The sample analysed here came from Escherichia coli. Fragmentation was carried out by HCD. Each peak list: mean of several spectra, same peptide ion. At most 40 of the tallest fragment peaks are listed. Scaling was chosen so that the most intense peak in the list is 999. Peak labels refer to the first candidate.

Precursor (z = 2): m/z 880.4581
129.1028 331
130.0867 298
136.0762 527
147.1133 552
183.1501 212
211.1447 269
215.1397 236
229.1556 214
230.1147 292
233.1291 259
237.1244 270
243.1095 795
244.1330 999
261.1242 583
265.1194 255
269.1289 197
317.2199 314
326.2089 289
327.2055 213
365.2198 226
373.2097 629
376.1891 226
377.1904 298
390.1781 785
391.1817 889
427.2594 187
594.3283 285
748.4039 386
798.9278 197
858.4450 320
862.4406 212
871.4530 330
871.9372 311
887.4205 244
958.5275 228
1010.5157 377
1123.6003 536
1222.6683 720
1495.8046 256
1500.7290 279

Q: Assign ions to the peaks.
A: 1222.6683: y(11), 373.2097: internal-SSVV, 147.1133: y(1), 1123.6003: y(10), 136.0762: immonium Y, 748.4039: y(14)^2+, 1010.5157: y(9), 129.1028: y(1)-18, 871.4530: precursor-18^2+, 317.2199: y(3), 130.0867: y(1)-17, 1500.7290: b(14), 237.1244: a(2), 1495.8046: y(14), 265.1194: b(2), 887.4205: b(8), 798.9278: y(15)^2+

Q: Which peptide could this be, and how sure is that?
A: YTSSVVIDESVIQGIK and a sodium ion in place of a proton (+21.982 Da), position not fixed by the fragments
Est. probability: 99%